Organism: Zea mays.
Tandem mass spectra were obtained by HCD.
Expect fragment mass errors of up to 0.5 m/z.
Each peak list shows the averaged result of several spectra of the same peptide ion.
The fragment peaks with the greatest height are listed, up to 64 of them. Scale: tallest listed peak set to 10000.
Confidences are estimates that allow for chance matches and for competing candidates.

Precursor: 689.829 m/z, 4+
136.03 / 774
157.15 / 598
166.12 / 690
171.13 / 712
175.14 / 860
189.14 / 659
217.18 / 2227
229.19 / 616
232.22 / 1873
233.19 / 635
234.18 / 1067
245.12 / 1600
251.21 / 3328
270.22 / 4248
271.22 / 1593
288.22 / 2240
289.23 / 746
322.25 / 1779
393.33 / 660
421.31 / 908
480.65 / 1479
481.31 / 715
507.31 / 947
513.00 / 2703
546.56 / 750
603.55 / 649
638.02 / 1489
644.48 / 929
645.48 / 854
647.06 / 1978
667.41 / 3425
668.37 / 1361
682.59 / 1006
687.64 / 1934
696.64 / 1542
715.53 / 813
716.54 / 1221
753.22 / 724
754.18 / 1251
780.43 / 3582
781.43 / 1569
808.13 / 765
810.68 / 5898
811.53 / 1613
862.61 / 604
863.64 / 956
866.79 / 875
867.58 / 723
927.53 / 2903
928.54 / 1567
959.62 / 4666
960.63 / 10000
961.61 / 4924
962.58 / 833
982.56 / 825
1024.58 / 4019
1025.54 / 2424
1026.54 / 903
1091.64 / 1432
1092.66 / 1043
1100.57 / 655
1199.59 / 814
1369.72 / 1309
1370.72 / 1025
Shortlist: {"LHAVVDAC[Carbamidomethyl]HSDSVLDLPFLC[Carbamidomethyl]NMSR": 0.99}
Mods: carbamidomethylation on C8 and carbamidomethylation on C20
Molecular formula: C117H186N34O37S3
Theoretical neutral mass: 2755.2880 Da
Order taken from the database: L1-H2, V5-D11, N21-S23
Peak identities: {"157.15": "y1-H2O", "175.14": "y1", "251.21": "b2", "322.25": "b3", "421.31": "b4", "507.31": "y4", "513.00": "y8++", "603.55": "b11++", "638.02": "b12-H2O++", "647.06": "b12++", "667.41": "y5", "668.37": "y5 M+1", "687.64": "b13-H2O++", "696.64": "b13++", "753.22": "b14++", "780.43": "y6", "781.43": "y6 M+1", "810.68": "b15++", "927.53": "y7", "928.54": "y7 M+1", "1024.58": "y8", "1025.54": "y8 M+1"}